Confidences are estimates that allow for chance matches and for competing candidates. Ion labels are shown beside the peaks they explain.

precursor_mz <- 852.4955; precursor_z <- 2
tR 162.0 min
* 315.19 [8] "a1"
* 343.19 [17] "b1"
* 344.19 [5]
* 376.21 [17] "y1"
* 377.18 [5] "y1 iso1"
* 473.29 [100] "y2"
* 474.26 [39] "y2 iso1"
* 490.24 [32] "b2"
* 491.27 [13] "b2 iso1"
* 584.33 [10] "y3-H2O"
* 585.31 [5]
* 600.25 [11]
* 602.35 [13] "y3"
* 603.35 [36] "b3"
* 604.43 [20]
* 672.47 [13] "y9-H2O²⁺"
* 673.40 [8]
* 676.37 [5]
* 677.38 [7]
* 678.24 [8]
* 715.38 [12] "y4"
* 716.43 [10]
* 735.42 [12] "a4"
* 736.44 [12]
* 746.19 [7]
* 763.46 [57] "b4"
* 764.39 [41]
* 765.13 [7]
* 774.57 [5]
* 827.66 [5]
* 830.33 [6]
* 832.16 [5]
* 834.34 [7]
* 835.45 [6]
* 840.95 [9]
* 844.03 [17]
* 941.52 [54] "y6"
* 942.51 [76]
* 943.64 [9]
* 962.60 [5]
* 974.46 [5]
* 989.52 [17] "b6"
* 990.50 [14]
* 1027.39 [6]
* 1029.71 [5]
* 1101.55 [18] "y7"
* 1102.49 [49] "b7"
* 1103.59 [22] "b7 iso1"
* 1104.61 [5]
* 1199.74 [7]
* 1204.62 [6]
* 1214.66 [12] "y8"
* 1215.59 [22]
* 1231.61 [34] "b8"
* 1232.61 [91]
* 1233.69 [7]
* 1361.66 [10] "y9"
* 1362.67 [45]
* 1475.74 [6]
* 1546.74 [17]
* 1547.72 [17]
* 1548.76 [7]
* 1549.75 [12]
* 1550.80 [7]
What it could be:
1. (+229.16)-IFLC(+57.02)PEIEPK(+229.16) - 99%
Modified residues: a TMT 6/10/11-plex tag on the N-terminus, carbamidomethylation on C4 and a TMT 6/10/11-plex tag on K10
Chemical formula: C74[13C]8H132N14[15N]2O20S
Backbone bonds with an ion: 8 of 9
Protein match: SWI/SNF complex subunit SMARCC2 (SMARCC2, Q8TAQ2)
Position in protein: 142-151
Protein's organism: Homo sapiens
Order taken from the database: P5-E6

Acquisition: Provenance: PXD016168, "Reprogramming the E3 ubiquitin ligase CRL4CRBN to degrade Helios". Biological source: Homo sapiens. Protease used: trypsin. Acquisition details: instrument Orbitrap Fusion Lumos, fragmentation CID. Expect fragment mass errors of up to 0.5 m/z.